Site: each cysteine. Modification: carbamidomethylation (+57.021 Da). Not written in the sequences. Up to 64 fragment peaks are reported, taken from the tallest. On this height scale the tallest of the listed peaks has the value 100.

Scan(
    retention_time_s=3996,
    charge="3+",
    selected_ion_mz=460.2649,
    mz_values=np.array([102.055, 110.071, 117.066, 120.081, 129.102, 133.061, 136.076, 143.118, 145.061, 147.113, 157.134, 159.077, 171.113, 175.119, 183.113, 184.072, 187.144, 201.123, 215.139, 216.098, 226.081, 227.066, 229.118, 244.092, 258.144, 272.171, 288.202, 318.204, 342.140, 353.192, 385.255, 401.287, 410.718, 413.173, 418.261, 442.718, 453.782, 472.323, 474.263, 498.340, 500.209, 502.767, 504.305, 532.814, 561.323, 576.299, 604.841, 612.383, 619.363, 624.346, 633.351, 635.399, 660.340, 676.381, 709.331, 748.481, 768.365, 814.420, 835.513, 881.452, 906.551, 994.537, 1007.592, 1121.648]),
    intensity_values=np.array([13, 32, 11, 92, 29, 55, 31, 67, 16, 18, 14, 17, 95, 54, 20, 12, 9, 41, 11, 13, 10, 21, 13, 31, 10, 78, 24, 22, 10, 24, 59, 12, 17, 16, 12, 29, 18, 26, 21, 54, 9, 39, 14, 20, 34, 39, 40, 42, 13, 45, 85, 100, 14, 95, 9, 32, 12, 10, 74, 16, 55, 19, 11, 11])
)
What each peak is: 110.071 (H immonium), 117.066 (internal GS-CO), 143.118 (a2), 145.061 (internal GS), 159.077 (internal GT), 171.113 (b2), 175.119 (y1), 183.113 (internal SI-H2O), 201.123 (internal SI), 216.098 (internal GGT), 258.144 (b3), 272.171 (y2), 318.204 (y5 2+), 385.255 (y3), 418.261 (y7 2+), 453.782 (y8 2+), 498.340 (y4), 504.305 (y9 2+), 532.814 (y10 2+), 561.323 (y11 2+), 604.841 (y12 2+), 624.346 (y13-H2O 2+), 633.351 (y13 2+), 635.399 (y5), 748.481 (y6), 835.513 (y7), 881.452 (b10), 906.551 (y8), 994.537 (b11), 1007.592 (y9), 1121.648 (y11)
What it could be:
* IGSGGTASIHLLPR - 99%
Theoretical neutral mass: 1377.7728 Da; Precursor mass error: +0.0 ppm; Intensity explained: 59%; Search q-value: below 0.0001
Probable co-eluting peptide: DQGM[Oxidation]AILR (2+, m/z 460.24): 244.092 (b2), 288.202 (y2), 401.287 (y3), 472.323 (y4), 619.363 (y5), 676.381 (y6)

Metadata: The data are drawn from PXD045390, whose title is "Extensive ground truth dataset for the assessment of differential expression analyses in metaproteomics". Peptides were produced with trypsin as the protease. These are HCD spectra acquired on Orbitrap Exploris 480.